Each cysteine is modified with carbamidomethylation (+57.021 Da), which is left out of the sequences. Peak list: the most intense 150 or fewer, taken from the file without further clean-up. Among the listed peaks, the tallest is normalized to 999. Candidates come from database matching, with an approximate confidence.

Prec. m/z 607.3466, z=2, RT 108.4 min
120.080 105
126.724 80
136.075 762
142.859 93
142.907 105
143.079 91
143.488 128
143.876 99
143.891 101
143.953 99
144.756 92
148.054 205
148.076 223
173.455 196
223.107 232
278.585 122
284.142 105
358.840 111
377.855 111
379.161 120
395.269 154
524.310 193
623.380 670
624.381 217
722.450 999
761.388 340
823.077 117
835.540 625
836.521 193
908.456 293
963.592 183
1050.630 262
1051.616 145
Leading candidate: YSQLVVETIR(+6.02)
Estimated confidence: confident
Runners-up: -
Modified residues: a heavy SILAC label on R10
Precursor mass error: -1.9 ppm
Protein match: Histone H1.10 (H1-10, Q92522)
Residues whose order the peaks leave open: T8-R10
Ion assignments: 722.450 y6, 136.075 Y immonium, 623.380 y5, 835.540 y7, 1050.630 y9, 223.107 a2, 624.381 y5 isotope, 524.310 y4, 963.592 y8, 395.269 y3, 379.161 b3

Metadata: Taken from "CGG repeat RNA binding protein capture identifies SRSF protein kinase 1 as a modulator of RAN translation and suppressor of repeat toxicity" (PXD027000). The sample comes from Homo sapiens. Proteins were digested with trypsin. Run on Orbitrap Fusion, fragmented with HCD.